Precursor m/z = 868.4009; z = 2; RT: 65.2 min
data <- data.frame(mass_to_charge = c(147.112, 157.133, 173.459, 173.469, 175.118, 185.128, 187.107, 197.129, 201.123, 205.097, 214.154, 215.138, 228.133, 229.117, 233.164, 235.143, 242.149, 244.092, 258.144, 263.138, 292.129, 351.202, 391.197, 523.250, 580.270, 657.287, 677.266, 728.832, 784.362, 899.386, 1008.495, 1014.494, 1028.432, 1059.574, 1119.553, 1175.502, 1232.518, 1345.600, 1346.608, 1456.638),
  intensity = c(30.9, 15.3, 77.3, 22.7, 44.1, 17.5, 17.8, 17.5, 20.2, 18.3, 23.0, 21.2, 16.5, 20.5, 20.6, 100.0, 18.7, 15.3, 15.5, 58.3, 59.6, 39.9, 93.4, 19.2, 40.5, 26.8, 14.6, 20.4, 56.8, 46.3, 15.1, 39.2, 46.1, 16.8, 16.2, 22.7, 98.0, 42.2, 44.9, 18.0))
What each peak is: y1 = 147.112, y3 = 351.202, y5 = 523.250, y6 = 580.270, y8 = 784.362, y9 = 899.386, y10 = 1028.432, y11 = 1175.502, y12 = 1232.518, y13 = 1345.600, b2 = 263.138, b3 = 391.197, y14-NH3 = 1456.638, a2 = 235.143, internal GF = 205.097, internal QL-CO = 214.154, internal QL = 242.149, internal YQ = 292.129, y13 isotope = 1346.608
Assignment: VYQLGFEDGFGGDGFK
Posterior probability: 99%
Not ruled out: none in contention
Modifications: none
Calculated monoisotopic mass: 1734.7890 Da
Precursor mass error: -1.0 ppm
Bond coverage: 11 of 15
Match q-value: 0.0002
Observed mass: 1734.787 Da
Residues whose order the peaks leave open: V1-Y2, G9-F10, G12-D13, G14-F15

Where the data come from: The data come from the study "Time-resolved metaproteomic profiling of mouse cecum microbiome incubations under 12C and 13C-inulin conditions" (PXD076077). Proteolysis: trypsin. Mass spectrometer Orbitrap Fusion, fragmentation HCD.